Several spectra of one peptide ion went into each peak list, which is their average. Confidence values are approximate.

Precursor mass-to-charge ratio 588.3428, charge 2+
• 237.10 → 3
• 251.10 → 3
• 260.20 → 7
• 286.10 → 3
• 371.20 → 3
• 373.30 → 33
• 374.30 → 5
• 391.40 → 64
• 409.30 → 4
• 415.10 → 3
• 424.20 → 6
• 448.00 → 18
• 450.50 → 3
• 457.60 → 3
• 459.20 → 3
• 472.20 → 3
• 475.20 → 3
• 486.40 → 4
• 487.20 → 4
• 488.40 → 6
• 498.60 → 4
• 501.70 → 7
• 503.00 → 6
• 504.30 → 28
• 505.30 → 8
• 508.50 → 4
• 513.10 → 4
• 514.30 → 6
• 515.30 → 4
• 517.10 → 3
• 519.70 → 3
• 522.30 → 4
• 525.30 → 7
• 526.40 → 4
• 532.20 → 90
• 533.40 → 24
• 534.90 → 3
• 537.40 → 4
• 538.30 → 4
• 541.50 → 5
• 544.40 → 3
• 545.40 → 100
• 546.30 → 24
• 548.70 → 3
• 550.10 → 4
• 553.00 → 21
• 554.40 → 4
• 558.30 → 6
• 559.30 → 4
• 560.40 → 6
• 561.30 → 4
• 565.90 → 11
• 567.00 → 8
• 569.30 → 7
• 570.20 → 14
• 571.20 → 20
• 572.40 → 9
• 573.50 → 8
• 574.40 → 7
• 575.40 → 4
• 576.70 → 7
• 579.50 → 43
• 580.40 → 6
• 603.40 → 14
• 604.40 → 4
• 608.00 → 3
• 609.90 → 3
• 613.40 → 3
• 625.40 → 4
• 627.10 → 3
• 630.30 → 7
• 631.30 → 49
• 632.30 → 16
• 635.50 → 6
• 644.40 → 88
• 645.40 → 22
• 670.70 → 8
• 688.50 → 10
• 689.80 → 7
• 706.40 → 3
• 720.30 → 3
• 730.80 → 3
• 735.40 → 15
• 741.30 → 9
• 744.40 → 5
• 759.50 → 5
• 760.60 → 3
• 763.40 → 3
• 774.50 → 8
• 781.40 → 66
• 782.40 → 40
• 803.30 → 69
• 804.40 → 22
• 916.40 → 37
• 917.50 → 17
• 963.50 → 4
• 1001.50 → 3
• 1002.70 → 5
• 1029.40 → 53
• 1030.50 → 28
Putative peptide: Q[Gln->pyro-Glu]GLLHVGDIIK (high, 99%)
PTMs: cyclisation to pyroglutamate on Q1
Calculated mass: 1174.6710 Da
Matched intensity: 70%
Protein match: MAGUK p55 subfamily member 2 (Mpp2, D3ZAA9)
Protein positions: 176-186
Species: Rattus norvegicus
Residues the ladder does not order: Q1-L3
Peak annotations: y_2+ = 260.20; y_3+ = 373.30; y_3+ isotope = 374.30; y_7++ = 391.40; y_8++ = 448.00; y_4+ = 488.40; y_9++ or a_5+ = 504.30; b_5-H2O+ = 514.30; b_5+ = 532.20; y_5+ = 545.40; y_5+ isotope = 546.30; parent-H2O++ = 579.50; a_6+ = 603.40; b_6+ = 631.30; b_6+ isotope = 632.30; y_6+ = 644.40; y_6+ isotope = 645.40; b_7+ = 688.50; y_7-H2O+ = 763.40; y_7+ = 781.40; y_7+ isotope = 782.40; b_8+ = 803.30; b_8+ isotope = 804.40; b_9+ = 916.40; b_9+ isotope = 917.50; b_10+ = 1029.40; b_10+ isotope = 1030.50

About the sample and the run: Sample species: Rattus norvegicus. The technique used to fragment the peptides was CID. Fragment masses are of low resolution, good to about 0.5 m/z.